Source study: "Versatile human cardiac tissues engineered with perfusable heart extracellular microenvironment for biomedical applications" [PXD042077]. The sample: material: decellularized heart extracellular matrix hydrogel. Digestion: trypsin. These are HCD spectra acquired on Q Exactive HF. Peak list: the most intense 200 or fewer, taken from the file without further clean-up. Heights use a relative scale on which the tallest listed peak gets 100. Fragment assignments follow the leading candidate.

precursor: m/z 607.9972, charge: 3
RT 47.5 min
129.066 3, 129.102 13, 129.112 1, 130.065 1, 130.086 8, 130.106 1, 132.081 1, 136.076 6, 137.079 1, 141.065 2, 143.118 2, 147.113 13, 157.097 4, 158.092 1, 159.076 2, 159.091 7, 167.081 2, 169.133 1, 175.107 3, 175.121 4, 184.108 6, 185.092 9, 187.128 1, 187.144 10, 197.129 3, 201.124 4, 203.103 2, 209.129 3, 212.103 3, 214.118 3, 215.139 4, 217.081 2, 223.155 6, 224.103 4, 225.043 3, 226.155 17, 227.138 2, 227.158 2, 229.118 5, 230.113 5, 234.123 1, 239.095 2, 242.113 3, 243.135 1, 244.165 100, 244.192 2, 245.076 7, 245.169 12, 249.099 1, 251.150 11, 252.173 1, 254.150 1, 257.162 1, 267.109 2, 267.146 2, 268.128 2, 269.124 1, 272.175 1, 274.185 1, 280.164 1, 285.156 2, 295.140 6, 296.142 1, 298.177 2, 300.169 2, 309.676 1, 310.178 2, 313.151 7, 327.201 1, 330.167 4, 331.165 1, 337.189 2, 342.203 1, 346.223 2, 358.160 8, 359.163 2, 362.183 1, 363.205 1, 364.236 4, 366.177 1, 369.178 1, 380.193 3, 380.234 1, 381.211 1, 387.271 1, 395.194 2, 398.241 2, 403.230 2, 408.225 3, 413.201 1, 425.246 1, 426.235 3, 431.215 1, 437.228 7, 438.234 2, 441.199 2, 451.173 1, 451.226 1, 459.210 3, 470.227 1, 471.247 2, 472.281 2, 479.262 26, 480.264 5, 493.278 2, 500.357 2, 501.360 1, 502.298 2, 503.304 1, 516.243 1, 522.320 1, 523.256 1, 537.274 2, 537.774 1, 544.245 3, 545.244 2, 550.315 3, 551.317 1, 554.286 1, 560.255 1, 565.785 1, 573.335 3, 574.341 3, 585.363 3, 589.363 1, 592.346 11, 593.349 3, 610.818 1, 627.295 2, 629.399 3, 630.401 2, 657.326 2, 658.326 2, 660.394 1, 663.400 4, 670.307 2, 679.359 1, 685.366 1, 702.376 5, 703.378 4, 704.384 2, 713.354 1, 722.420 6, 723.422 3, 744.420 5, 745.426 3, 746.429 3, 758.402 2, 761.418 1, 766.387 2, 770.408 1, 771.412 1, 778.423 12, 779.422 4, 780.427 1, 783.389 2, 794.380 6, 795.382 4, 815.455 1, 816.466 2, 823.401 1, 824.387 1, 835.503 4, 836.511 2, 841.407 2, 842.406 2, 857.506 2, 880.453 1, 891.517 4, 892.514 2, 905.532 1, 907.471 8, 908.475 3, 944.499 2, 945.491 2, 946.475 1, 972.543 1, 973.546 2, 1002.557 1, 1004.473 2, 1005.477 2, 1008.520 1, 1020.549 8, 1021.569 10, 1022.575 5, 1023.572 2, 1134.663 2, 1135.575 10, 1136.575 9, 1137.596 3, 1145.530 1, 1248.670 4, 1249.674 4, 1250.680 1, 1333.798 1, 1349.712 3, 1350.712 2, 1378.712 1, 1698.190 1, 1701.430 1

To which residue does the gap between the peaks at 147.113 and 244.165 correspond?
Peak-to-peak difference 97.052; matches proline (P), residue mass 97.053.

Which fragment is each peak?
129.07 [b2]; 129.10 [y1-H2O]; 130.09 [y1-NH3]; 147.11 [y1]; 159.09 [immonium W]; 212.10 [b3-H2O]; 226.16 [y2-H2O]; 227.14 [y2-NH3]; 227.16 [y2-H2O+i]; 230.11 [b3]; 244.17 [y2]; 245.17 [y2+i]; 313.15 [b4-H2O]; 330.17 [int. TLD]; 331.17 [b4]; 342.20 [int. ILD]; 358.16 [int. LDE]; 359.16 [int. LDE+i]; 364.24 [int. LHI]; 426.24 [b5-H2O]; 431.22 [int. TTLD]; 437.23 [int. WLH]; 438.23 [int. WLH+i]; 459.21 [int. TLDE]; 471.25 [int. LDEI]; 472.28 [y4]; 479.26 [int. HILD]; 480.26 [int. HILD+i]; 550.32 [int. IWLH]; 551.32 [int. IWLH+i]; 585.36 [y5]; 670.31 [b7-H2O]; 722.42 [y6]; 723.42 [y6+i]; 783.39 [b8-H2O]; 835.50 [y7]; 836.51 [y7+i]; 1134.66 [y9]

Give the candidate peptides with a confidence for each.
AGTTLDEIWLHILDPK
Confidence in the match: high, 99%
Another precursor seems to contribute: LHDFNVGGYIEAVLDR [z=3] - 175.12 [y1]; 251.15 [b2]; 366.18 [b3]; 403.23 [y3]; 502.30 [y4]; 573.34 [y5]; 702.38 [y6]